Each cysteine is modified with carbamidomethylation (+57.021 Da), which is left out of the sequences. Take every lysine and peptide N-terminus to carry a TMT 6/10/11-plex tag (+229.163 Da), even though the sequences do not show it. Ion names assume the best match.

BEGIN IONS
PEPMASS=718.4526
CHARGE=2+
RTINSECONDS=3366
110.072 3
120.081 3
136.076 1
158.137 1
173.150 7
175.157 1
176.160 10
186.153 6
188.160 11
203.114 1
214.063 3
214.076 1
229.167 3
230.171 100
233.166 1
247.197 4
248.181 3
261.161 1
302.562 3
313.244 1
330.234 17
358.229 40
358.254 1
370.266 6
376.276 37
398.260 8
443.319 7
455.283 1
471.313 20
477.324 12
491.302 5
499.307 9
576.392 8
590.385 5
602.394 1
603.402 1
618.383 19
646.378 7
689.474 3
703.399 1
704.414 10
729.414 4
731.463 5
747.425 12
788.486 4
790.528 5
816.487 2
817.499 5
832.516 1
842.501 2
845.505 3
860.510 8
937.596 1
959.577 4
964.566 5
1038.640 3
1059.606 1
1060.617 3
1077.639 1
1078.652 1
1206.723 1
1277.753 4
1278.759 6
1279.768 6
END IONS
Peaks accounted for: {"120.081": "immonium F", "230.171": "whole tag", "370.266": "a2+", "376.276": "y1+", "398.260": "b2+", "471.313": "a3+", "477.324": "y2+", "499.307": "b3+", "576.392": "y3+", "618.383": "a4+", "646.378": "b4+", "689.474": "y4+", "729.414": "b5-H2O+", "747.425": "b5+", "790.528": "y5+", "832.516": "a6+", "842.501": "b6-H2O+", "860.510": "b6+", "937.596": "y6+", "959.577": "b7+", "1038.640": "y7+", "1060.617": "b8+"}
Shortlist:
#1 PATFTIVTK	99%
Modified residues: only the fixed ones | Molecular formula: C62[13C]8H116N12[15N]2O17 | Calculated monoisotopic mass: 1434.8852 Da | Mass error: +3.8 ppm | Matched intensity: 59% | Cleavages seen: 7 of 8 | From protein: Filamin-C (Flnc, Q8VHX6) | Residues: 1878-1886 | Neutral mass: 1434.891 Da | Residues whose order the peaks leave open: P1-A2

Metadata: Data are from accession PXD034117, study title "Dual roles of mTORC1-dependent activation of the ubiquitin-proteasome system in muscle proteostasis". Source organism: Mus musculus. The sample: material: skeletal muscle. Proteins were subjected to digestion with trypsin. The mass spectrometer used for acquisition was Q Exactive HF.